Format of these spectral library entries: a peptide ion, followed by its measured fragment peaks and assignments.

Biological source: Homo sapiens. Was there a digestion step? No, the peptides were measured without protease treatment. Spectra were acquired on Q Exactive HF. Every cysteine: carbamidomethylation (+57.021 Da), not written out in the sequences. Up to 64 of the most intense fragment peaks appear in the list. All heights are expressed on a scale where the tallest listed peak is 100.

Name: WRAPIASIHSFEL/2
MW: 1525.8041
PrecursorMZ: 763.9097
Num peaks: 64
110.072 16 H immonium
120.081 9 F immonium
129.103 8
130.728 3
130.740 3
130.753 11
130.765 5
132.102 4 y1
136.076 11
159.092 3 W immonium
201.124 2 SI internal
207.113 2 SF-CO internal
210.212 3
210.222 2
215.139 2
225.098 3 HS internal
233.165 3
235.109 2 SF internal
242.151 6
243.134 7 y2-H2O
249.124 2 FE-CO internal
260.161 5
261.160 2
277.119 2 FE internal
326.162 3 b2-NH3
342.202 3
392.182 16
405.213 2
457.230 7
501.210 2 HSFE internal
505.267 3
523.010 3
614.292 2 y5-H2O
624.360 2 b5
632.306 8 y5
695.402 4 b6
737.783 3
782.431 6 b7
833.827 2
835.031 2
848.949 3
867.522 14 a8
877.424 2
889.807 3
895.516 36 b8
916.082 2
930.163 2
945.008 2
1004.580 9 a9
1032.574 45 b9
1073.237 2
1074.584 5
1101.597 28 b10-H2O
1119.607 49 b10
1188.652 3
1220.665 7
1248.665 32 b11-H2O
1266.674 11 b11
1367.724 8 a12
1377.704 8 b12-H2O
1395.718 75 b12
1413.730 4
1508.798 25
1526.815 100 precursor
Assignment confidence: secure

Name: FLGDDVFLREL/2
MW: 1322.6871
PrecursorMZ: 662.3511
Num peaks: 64
97.029 3
100.113 4
104.054 4
110.072 3
118.123 6
120.082 60 F immonium
127.040 4
129.103 14
130.739 3
130.754 3
130.764 13
130.777 7
132.103 6 y1
136.076 26
145.050 5
159.093 4
166.087 5
173.129 5
183.113 2
184.074 4
188.072 3
201.124 4
205.017 17
223.028 10
233.166 41 a2
243.135 3 y2-H2O
247.028 6
261.162 9 b2
267.118 3
267.134 3
295.166 10
318.182 4 b3
326.245 3
327.153 5
331.050 7
349.060 11
383.048 5
417.249 3 y3
453.345 3
530.331 3 y4
634.373 4
644.359 6
653.488 3
677.400 21 y5
712.343 3
721.856 3
732.381 4
732.922 3
776.472 14 y6
798.470 5
826.904 3
877.988 3
891.499 17 y7
897.543 5
898.545 10
932.448 3
967.194 3
1006.519 5 y8
1029.585 13
1063.546 100 b9
1176.628 9 y10
1233.796 3
1302.595 3
1335.557 5
Assignment confidence: secure